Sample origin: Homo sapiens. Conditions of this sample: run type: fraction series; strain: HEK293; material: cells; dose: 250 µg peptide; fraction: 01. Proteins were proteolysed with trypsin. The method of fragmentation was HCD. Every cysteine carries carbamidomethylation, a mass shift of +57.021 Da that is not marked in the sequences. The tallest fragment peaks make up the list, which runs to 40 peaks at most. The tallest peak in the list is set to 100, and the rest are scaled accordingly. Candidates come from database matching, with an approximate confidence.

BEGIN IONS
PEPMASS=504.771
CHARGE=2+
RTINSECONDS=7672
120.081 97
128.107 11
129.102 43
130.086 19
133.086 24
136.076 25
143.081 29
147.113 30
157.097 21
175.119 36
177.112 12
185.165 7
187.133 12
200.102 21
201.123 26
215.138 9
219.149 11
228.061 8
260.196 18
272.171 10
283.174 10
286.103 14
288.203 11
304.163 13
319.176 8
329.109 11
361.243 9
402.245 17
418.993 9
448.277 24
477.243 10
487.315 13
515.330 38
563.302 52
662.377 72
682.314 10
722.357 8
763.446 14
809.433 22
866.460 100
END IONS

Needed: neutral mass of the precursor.
Subtract 1.00728 from the m/z and multiply the result by 2: 1007.527 Da.

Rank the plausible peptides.
[Carbamyl]-VGFVDSTIK (confidence 0.99)

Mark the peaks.
147.113  y1
260.196  y2
361.243  y3
448.277  y4
563.302  y5
809.433  y7
866.460  y8
143.081  b1
200.102  b2
129.102  y1-H2O
130.086  y1-NH3
319.176  a3
215.138  internal-TI
304.163  internal-GFV
120.081  immonium F